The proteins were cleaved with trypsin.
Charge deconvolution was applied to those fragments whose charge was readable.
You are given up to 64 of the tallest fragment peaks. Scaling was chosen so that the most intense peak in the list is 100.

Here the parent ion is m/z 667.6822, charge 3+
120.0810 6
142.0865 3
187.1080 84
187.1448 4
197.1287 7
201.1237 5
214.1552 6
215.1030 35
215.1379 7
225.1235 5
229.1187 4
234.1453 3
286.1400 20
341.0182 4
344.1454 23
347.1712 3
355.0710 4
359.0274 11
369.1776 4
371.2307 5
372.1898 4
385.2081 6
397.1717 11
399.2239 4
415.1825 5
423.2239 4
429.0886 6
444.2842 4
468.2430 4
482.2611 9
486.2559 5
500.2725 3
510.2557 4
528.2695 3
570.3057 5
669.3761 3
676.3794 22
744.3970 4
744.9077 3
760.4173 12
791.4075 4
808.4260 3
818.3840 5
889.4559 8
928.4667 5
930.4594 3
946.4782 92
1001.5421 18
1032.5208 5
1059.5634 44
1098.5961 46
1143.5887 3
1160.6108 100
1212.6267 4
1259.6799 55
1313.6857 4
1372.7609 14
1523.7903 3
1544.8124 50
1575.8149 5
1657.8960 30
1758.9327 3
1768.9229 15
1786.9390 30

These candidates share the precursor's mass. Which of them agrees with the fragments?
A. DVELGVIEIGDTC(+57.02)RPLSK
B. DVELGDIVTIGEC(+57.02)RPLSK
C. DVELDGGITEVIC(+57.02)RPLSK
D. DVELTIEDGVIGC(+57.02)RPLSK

Selected: B, DVELGDIVTIGEC(+57.02)RPLSK.

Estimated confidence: near certain
Matched peaks:
1160.61: y10
946.48: y8
187.11: a2
1259.68: y11
1544.81: y14
1059.56: y9
215.10: b2
1786.94: y16
1657.90: y15
344.15: b3
286.14: internal LGD
1768.92: y16-H2O
1372.76: y12
760.42: y6
889.46: y7
215.14: internal TI
197.13: internal TI-H2O
385.21: internal GDIV
415.18: internal ELGD
371.23: internal VTIG
201.12: internal VT
928.47: y8-H2O
399.22: internal VELG
187.14: internal TI-CO
744.40: y13++
229.12: internal VE
444.28: y4
234.15: y2
1143.59: y10-NH3